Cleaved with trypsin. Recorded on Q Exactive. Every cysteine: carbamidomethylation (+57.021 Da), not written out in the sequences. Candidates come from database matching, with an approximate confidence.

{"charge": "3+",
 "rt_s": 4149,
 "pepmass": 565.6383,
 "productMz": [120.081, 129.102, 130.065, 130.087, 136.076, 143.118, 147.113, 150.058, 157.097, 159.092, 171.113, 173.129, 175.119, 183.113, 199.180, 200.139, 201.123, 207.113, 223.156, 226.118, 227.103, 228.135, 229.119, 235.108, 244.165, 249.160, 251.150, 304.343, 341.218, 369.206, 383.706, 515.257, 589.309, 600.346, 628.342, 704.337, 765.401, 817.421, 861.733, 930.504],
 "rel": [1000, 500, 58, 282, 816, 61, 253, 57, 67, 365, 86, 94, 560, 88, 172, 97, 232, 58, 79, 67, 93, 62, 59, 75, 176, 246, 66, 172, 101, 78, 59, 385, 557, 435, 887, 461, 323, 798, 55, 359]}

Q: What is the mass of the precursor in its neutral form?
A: The calculation (m/z − 1.00728) × 3 returns 1693.893 Da.

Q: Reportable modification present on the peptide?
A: None.

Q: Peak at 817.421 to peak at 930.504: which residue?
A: The peaks are 113.083 apart, matching leucine or isoleucine (L/I) with residue mass 113.084.

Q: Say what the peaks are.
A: y1+ +R = 175.119, y4+ +WVE = 589.309, y5+ +D = 704.337, y6+ +I = 817.421, y7+ +I = 930.504, b4+ = 515.257, b5+ +L = 628.342, b6+ +H = 765.401, a5+ = 600.346, int. ID-CO = 201.123, int. LH-CO = 223.156, int. ID = 229.119, int. LH = 251.150, W immonium = 159.092

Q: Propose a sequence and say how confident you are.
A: RTEQLHIIDWVER
Posterior probability: 0.99

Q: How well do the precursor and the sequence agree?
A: The deviation from the calculated m/z of 565.6373 is +1.8 ppm.